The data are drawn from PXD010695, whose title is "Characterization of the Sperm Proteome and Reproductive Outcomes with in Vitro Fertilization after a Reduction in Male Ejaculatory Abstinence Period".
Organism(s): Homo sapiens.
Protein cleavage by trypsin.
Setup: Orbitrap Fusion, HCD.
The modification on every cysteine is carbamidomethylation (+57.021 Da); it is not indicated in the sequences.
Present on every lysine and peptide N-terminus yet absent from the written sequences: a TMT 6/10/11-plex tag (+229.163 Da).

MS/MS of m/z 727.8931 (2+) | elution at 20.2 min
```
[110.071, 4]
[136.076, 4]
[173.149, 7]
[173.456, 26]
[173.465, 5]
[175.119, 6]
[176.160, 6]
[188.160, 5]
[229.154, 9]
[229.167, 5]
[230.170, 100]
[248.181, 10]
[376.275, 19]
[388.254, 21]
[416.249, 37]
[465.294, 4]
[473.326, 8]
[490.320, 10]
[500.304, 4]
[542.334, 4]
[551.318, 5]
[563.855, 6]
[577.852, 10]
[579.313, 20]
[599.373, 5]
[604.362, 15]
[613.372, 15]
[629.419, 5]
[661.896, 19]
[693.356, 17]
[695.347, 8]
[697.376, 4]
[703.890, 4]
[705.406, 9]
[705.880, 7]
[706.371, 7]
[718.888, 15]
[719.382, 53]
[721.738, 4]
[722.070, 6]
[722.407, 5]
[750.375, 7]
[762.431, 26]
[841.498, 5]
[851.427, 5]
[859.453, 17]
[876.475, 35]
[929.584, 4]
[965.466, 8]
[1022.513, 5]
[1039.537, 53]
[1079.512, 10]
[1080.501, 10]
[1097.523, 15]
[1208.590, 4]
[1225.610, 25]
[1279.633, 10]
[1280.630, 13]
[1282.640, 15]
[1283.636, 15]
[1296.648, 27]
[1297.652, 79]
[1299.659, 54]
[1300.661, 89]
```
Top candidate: WYNGTNNK
Reliability: almost certain
PTMs: only the fixed ones
Chemical formula: C60[13C]8H101N15[15N]2O18
Precursor mass error: -0.2 ppm
Explained intensity: 46%
Source protein: Aspartate aminotransferase, cytoplasmic (GOT1, P17174)
Position in protein: 123-130
Organism: Homo sapiens
Neutral mass: 1453.772 Da
Residues the ladder does not order: none
Peak identities: 376.275 [y_1]; 490.320 [y_2]; 604.362 [y_3]; 705.406 [y_4]; 762.431 [y_5]; 876.475 [y_6]; 1039.537 [y_7]; 416.249 [b_1]; 579.313 [b_2]; 693.356 [b_3]; 750.375 [b_4]; 851.427 [b_5]; 965.466 [b_6]; 1079.512 [b_7]; 859.453 [y_6-NH3]; 1022.513 [y_7-NH3]; 388.254 [a_1]; 551.318 [a_2]; 718.888 [p-H2O(2+)]; 719.382 [p-NH3(2+)]; 136.076 [immonium Y]; 230.170 [whole tag]